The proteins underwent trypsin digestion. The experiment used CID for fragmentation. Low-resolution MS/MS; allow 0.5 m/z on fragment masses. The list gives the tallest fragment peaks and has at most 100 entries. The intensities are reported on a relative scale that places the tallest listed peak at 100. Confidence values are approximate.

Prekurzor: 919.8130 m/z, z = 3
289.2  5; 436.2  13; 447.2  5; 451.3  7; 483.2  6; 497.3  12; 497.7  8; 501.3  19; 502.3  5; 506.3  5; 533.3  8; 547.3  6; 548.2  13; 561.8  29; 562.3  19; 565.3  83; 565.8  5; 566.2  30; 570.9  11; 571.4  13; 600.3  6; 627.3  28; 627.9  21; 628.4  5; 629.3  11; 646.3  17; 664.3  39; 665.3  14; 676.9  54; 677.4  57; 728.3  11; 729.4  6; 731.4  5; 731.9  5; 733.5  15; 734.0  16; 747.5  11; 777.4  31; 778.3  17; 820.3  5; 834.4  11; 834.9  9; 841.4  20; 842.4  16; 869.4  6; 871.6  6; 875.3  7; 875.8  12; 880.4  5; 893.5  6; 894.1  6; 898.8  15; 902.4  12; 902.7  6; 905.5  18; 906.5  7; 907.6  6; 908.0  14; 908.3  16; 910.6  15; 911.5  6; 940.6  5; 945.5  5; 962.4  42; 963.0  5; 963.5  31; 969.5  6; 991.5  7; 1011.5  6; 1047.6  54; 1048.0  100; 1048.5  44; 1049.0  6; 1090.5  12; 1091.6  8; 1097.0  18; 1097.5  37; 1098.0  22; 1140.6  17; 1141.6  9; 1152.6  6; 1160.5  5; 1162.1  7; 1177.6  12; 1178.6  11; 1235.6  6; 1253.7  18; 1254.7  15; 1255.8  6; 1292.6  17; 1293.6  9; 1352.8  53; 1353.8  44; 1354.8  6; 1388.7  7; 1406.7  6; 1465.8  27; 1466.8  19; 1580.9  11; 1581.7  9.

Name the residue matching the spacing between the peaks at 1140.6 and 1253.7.
A residue mass of 113.1, that of leucine or isoleucine (L/I), matches the observed gap of 113.1.

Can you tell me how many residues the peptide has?
Residue count: 21.

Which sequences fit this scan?
[TMTpro]-DILTYTELVLDSQGQLVEM[Oxidation]NR (confidence 99%)

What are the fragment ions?
y2 at 289.2, y3 at 436.2, b2 at 533.3, y4-H2O at 547.3, y4-NH3 at 548.2, y4 at 565.3, b8 2+ at 627.3, y5-H2O or b3 at 646.3, y5 at 664.3, y5 iso1 at 665.3, b9 2+ at 676.9, b10 2+ at 733.5, b4 at 747.5, y6 at 777.4, y6 iso1 at 778.3, b12 2+ at 834.4, b13 2+ at 898.8, y7 at 905.5, y7 iso1 at 906.5, b5 at 910.6, b5 iso1 at 911.5, y8-NH3 at 945.5, y8 at 962.4, b6 at 1011.5, b16 2+ at 1048.0, y9 at 1090.5, y9 iso1 at 1091.6, b17 2+ at 1097.5, b7 at 1140.6, b7 iso1 at 1141.6, b18-H2O 2+ at 1152.6, y10 at 1177.6, y10 iso1 at 1178.6, b8 at 1253.7, b8 iso1 at 1254.7, y11 at 1292.6, y11 iso1 at 1293.6, b9 at 1352.8, b9 iso1 at 1353.8, b10 at 1465.8, b10 iso1 at 1466.8, b11 at 1580.9

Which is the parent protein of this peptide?
Acetyl-CoA carboxylase 2 (ACACB, O00763), residues 1741 to 1761.

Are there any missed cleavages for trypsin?
No.